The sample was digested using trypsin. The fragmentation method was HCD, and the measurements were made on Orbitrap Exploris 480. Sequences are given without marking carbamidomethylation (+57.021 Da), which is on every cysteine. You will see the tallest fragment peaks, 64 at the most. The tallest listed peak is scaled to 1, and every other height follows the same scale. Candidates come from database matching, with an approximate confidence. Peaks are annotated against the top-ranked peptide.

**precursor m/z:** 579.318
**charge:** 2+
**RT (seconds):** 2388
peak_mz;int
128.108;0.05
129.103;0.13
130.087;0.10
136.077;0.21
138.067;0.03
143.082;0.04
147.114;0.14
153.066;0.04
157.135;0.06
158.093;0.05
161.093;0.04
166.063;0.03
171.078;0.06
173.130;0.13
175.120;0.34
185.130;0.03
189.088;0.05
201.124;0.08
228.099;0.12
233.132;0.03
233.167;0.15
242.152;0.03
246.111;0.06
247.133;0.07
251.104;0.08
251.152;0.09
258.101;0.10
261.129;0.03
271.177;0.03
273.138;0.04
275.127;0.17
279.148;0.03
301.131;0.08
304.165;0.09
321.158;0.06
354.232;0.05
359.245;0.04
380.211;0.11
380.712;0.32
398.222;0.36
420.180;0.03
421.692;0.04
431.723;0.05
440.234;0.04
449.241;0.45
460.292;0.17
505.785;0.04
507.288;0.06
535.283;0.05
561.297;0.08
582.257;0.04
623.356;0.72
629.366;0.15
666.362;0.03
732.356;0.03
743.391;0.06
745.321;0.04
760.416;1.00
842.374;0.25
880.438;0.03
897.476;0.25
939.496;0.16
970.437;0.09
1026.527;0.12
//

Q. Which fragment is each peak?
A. 175.120 is y1, 359.245 is y3, 460.292 is y4, 623.356 is y5, 760.416 is y6, 380.712 is y6^2, 897.476 is y7, 449.241 is y7^2, 505.785 is y8^2, 398.222 is b3, 535.283 is b4, 158.093 is y1-NH3, 271.177 is y2-NH3, 743.391 is y6-NH3, 440.234 is y7-H2O^2, 380.211 is b3-H2O, 233.167 is a2, 507.288 is a4, 157.135 is internal AL-CO, 185.130 is internal AL, 247.133 is internal HH-CO, 251.152 is internal LH, 273.138 is internal HY-CO, 275.127 is internal HH, 301.131 is internal HY, 136.077 is imm Y

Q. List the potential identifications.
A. FLHHYTALR [near certain, 99%]

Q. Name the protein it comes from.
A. Ecdysteroid 22-phosphate (eck, Q0PCR8), residues 222 to 230.